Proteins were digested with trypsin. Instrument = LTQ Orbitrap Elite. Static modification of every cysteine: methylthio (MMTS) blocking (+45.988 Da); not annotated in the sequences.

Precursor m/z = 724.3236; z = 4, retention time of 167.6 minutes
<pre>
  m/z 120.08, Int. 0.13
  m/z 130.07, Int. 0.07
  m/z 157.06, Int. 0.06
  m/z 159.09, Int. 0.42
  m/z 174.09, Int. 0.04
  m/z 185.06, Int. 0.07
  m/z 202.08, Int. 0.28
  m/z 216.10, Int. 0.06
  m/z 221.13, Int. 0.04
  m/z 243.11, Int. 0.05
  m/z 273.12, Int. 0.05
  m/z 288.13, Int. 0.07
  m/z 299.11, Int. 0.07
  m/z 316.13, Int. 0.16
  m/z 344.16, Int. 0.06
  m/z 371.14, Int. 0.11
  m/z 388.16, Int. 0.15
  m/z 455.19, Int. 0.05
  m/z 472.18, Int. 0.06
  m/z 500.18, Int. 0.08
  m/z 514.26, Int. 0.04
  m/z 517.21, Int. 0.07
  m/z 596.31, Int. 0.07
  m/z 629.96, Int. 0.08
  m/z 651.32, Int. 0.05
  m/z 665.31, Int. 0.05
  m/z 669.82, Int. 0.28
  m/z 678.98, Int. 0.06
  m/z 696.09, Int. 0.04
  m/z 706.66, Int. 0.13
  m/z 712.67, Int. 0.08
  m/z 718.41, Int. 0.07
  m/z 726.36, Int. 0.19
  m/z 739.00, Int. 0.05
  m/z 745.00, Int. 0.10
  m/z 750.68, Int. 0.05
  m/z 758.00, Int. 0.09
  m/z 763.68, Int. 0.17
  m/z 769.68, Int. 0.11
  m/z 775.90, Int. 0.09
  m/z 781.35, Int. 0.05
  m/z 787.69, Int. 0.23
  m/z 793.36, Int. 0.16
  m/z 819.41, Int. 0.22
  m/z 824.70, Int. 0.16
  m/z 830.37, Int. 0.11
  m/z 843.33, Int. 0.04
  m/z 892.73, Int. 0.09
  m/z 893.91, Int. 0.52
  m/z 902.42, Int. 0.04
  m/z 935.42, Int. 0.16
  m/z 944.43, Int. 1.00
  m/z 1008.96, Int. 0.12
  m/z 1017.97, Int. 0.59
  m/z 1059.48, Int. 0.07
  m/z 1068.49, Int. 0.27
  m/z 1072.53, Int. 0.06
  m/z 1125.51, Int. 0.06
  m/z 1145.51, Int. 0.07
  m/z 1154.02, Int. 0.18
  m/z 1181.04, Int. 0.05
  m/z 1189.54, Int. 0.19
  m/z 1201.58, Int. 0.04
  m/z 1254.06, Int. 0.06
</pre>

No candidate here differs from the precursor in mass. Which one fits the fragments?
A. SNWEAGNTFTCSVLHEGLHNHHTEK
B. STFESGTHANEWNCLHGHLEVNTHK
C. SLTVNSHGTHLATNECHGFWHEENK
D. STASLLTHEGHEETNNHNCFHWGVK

A = SNWEAGNTFTCSVLHEGLHNHHTEK.

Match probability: 99%
Peak labels: {"imm(F)": 120.08, "y2-17^2": 130.07, "imm(W)": 159.09, "a2": 174.09, "b2-17": 185.06, "b2": 202.08, "int NT": 216.10, "int AGN": 243.11, "int GNT": 273.12, "int WE-28": 288.13, "int WE": 316.13, "int AGNT": 344.16, "b3-17": 371.14, "b3": 388.16, "b4-17": 500.18, "y4": 514.26, "b4": 517.21, "y16^3": 629.96, "y5": 651.32, "y11^2": 669.82, "y17^3": 678.98, "y18^3": 712.67, "y12^2": 726.36, "y19^3": 750.68, "y20^3": 769.68, "y13^2": 775.90, "y21^3": 793.36, "y14^2": 819.41, "b8-17": 843.33, "y15^2": 893.91, "y7": 902.42, "y16-18^2": 935.42, "y16^2": 944.43, "y17-18^2": 1008.96, "y17^2": 1017.97, "y18-18^2": 1059.48, "y18^2": 1068.49, "y9": 1072.53, "y19^2": 1125.51, "y20-17^2": 1145.51, "y20^2": 1154.02, "y21-17^2": 1181.04, "y21^2": 1189.54, "y10": 1201.58, "y22^2": 1254.06}